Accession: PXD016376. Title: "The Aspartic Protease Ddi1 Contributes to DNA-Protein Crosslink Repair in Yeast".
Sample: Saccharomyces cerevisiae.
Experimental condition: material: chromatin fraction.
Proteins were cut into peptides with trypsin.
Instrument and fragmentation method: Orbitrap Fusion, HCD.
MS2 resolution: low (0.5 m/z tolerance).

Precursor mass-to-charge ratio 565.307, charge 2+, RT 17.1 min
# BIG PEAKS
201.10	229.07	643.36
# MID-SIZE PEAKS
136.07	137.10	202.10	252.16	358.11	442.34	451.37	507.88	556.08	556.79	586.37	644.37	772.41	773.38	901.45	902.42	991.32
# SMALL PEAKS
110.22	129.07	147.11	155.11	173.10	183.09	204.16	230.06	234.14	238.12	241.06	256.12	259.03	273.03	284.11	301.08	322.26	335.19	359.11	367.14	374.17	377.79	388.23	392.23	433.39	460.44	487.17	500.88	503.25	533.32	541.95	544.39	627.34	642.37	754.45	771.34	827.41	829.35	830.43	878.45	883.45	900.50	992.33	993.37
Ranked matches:
1. DLEEGPTK(+8.01)PK(+8.01): secure
Modifications: a heavy SILAC label on K8 and a heavy SILAC label on K10; Explained intensity: 70%; Backbone bonds with an ion: 8 of 9; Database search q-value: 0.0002; Source protein: Peptidyl-prolyl cis-trans isomerase (FPR3, P38911); Protein's organism: Saccharomyces cerevisiae
What each peak is: y1-H2O at 137.10, y1 at 155.11, a2 at 201.10, b2 at 229.07, y2-H2O at 234.14, y2 at 252.16, y6++ at 322.26, b3 at 358.11, b3 isotope at 359.11, y3 at 388.23, y8-H2O++ at 442.34, y8++ at 451.37, b4 at 487.17, y9++ at 507.88, precursor-H2O++ at 556.08, y5 at 586.37, y6 at 643.36, y6 isotope at 644.37, y7-H2O at 754.45, y7 at 772.41, y7 isotope at 773.38, b8 at 878.45, y8-H2O at 883.45, y8 at 901.45, y8 isotope at 902.42